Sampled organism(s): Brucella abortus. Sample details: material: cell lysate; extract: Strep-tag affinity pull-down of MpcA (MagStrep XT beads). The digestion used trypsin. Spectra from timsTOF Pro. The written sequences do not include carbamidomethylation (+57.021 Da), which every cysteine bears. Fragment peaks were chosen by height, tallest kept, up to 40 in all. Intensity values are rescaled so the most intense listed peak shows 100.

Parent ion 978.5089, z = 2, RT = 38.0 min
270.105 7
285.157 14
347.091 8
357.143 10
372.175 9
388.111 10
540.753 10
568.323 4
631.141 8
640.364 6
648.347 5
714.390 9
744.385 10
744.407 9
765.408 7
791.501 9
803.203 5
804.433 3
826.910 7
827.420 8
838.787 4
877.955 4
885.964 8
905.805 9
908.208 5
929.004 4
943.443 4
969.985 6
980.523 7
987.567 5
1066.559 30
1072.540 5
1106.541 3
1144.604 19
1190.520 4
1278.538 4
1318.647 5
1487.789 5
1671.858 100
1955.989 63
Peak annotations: b3+ (285.157), y6+ (568.323), y15++ (744.385), y17-H2O++ (827.420), y18++ (885.964), precursor-NH3++ (969.985), y12+ (1144.604), y15+ (1487.789), y17+ (1671.858)
Candidate: NAVPSPM(ox)VGTAYLAPAPGAR (confidence 0.90)
Modifications: oxidation on M7
Molecular formula: C86H138N24O26S
Calculated monoisotopic mass: 1954.9935 Da
Error: +5.0 ppm
Share of listed intensity explained: 38%
From protein: Biotin carboxyl carrier protein of acetyl-CoA carboxylase (accB, Q57DK2)
Location: 81-100
Species: Brucella abortus